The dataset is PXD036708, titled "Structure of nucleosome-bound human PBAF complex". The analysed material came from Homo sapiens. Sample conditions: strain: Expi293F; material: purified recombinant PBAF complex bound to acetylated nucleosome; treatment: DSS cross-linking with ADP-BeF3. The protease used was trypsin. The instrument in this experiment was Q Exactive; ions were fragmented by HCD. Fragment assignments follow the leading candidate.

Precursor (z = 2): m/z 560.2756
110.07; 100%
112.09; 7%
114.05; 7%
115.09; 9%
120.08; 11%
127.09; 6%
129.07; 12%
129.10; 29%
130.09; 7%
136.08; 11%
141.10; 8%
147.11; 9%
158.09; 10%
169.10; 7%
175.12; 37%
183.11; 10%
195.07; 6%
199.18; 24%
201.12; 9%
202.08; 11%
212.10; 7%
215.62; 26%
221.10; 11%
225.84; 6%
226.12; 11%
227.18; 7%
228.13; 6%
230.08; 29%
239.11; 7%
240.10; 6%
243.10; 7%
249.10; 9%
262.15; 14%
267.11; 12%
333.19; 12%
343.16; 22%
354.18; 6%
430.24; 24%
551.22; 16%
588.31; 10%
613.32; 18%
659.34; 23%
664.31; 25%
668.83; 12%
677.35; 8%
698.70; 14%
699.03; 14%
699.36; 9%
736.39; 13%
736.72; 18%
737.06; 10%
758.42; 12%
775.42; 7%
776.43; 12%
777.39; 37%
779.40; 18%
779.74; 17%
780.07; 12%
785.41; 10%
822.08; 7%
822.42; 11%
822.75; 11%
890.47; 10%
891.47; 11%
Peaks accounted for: y1 (175.12), y2 (262.15), y4 (551.22), y5 (664.31), y6 (777.39), y7 (890.47), b2 (230.08), b3 (343.16), y1-NH3 (158.09), y4-H2O++ (267.11), a2 (202.08), imm. R-NH3 (112.09), y7 iso1 (891.47)
Top candidate: NDILLC(+57.02)ESR 0.99
Calculated mass: 1118.5390 Da
Share of listed intensity explained: 26%
Bonds covered: 6 of 8
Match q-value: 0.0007
Protein: Protein polybromo-1 (PBRM1, Q86U86)
Residues: 1252-1260
Order not shown by the fragments: N1-D2, C6-E7